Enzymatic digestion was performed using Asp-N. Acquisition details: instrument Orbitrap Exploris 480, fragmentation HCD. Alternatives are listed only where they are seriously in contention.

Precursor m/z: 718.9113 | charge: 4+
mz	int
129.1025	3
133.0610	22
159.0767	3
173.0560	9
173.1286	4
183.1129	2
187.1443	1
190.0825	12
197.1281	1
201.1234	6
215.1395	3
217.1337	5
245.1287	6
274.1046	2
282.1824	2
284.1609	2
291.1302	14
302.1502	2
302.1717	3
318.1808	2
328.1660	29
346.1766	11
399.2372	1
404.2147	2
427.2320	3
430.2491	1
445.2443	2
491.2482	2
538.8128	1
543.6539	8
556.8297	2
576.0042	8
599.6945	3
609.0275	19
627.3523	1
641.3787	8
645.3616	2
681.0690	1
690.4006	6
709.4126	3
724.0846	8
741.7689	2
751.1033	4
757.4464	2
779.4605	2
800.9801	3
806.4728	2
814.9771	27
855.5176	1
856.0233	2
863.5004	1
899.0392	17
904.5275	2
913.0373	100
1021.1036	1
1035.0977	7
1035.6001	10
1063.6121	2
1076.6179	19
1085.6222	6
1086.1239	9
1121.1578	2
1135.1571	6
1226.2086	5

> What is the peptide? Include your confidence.
DSSKRKLTLTRLASAPVPFTVLSLTGN
Confidence: confident, 99%

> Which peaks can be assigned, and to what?
y1 133.0610
AS internal 159.0767
y2-NH3 173.0560
TV-CO internal 173.1286
TV-H2O internal 183.1129
LT-CO internal 187.1443
y2 190.0825
PV internal 197.1281
TV internal 201.1234
LT internal 215.1395
PF-CO internal 217.1337
PF internal 245.1287
y3-NH3 274.1046
SLT-H2O internal 284.1609
y3 291.1302
SLT internal 302.1717
PFT-H2O internal 328.1660
PFT internal 346.1766
b7-H2O²⁺ 399.2372
y4 404.2147
VPFT internal 445.2443
y5 491.2482
b15³⁺ 543.6539
b10-H2O²⁺ 556.8297
b16³⁺ 576.0042
b17³⁺ 609.0275
b18³⁺ 641.3787
PFTVLS internal 645.3616
b19³⁺ 690.4006
b20³⁺ 724.0846
b14²⁺ 779.4605
b15²⁺ 814.9771
b16²⁺ 863.5004
b17-NH3²⁺ 904.5275
b17²⁺ 913.0373
b19²⁺ 1035.0977
b19²⁺+i 1035.6001
b20-H2O²⁺ 1076.6179
b20²⁺ 1085.6222
y21²⁺ 1086.1239
b21²⁺ 1135.1571
b23-H2O²⁺ 1226.2086

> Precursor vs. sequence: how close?
The calculated m/z equals 718.9118; accordingly, the error equals -0.7 ppm.

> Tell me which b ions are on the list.
b14, b15, b16, b17, b18, b19, b20 and b21.

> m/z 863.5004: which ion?
m/z 863.5004 corresponds to b16²⁺, i.e. the first 16 residues (DSSKRKLTLTRLASAP), charge 2+.

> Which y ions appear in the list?
y1, y2, y3, y4, y5 and y21.